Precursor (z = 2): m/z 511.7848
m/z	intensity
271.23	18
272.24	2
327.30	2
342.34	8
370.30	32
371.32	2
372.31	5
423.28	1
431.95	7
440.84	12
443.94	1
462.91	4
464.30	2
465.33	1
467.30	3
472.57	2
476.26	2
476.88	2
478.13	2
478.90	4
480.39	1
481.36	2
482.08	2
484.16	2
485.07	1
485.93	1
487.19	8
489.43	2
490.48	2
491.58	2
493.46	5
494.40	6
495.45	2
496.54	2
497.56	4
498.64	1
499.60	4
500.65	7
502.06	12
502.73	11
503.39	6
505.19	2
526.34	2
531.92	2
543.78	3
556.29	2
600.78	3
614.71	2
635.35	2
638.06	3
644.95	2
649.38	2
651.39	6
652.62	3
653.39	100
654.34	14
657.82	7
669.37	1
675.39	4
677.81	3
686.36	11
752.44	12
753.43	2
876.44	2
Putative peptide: AAQVPPSPQK [secure, 99%]
Modifications: none
Calculated mass: 1021.5556 Da
Backbone bonds with an ion: 6 of 9
Assigned peaks:
y3	372.31
y5	556.29
y6	653.39
y7	752.44
y8^2	440.84
b3	271.23
b4	370.30
b5	467.30
b7	651.39
b9	876.44
y6-H2O	635.35
a4	342.34
precursor-H2O^2	502.73
b4 iso1	371.32
y6 iso1	654.34
y7 iso1	753.43

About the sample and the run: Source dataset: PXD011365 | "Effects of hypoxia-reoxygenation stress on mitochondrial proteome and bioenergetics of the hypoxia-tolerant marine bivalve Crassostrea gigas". The biological material was derived from Magallana gigas. Recorded for this sample: material: gill mitochondria; extract: phosphoprotein-enriched mitochondrial proteins. Digestion enzyme: trypsin. Fragment m/z values are accurate only to about 0.5.